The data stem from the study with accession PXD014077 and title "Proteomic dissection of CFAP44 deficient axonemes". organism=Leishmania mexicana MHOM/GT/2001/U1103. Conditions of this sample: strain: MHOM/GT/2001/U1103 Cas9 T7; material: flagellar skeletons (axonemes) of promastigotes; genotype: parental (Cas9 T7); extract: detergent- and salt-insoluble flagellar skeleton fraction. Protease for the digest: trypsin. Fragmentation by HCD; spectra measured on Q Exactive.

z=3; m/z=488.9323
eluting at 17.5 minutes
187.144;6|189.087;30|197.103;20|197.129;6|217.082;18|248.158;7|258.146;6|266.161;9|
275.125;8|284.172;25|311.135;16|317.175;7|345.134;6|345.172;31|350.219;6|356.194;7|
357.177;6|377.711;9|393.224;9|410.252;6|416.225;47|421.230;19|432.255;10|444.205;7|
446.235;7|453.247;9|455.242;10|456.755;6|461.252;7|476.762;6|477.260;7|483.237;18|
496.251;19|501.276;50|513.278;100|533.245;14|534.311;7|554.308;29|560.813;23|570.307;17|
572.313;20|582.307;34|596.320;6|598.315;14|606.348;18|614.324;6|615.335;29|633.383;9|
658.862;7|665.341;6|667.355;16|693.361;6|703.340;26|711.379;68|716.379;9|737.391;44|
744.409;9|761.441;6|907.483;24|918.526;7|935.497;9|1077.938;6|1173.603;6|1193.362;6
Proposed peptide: MGRPVGRPTPPSGR, 90%
PTMs: none; Elemental formula: C61H105N23O17S; Theoretical neutral mass: 1463.7780 Da; Explained intensity: 43%; Measured neutral mass: 1463.775 Da; Order not fixed by the main ion series: M1-R3, P4-G6, P11-R14
Peak assignments: PV internal = 197.13 | a3 = 317.18 | b3 = 345.17 | y7^2+ = 356.19 | b7^2+ = 377.71 | GRPV internal = 410.25 | y4 = 416.23 | b9^2+ = 476.76 | b9^2+ isotope = 477.26 | y5-NH3 = 496.25 | y5 = 513.28 | y11^2+ = 560.81 | y6-H2O = 596.32 | b6 = 598.32 | y6 = 614.32 | y13-NH3^2+ = 658.86 | y7-H2O = 693.36 | y7 = 711.38 | b7-NH3 = 737.39 | y9-NH3 = 907.48 | b9-NH3 = 935.50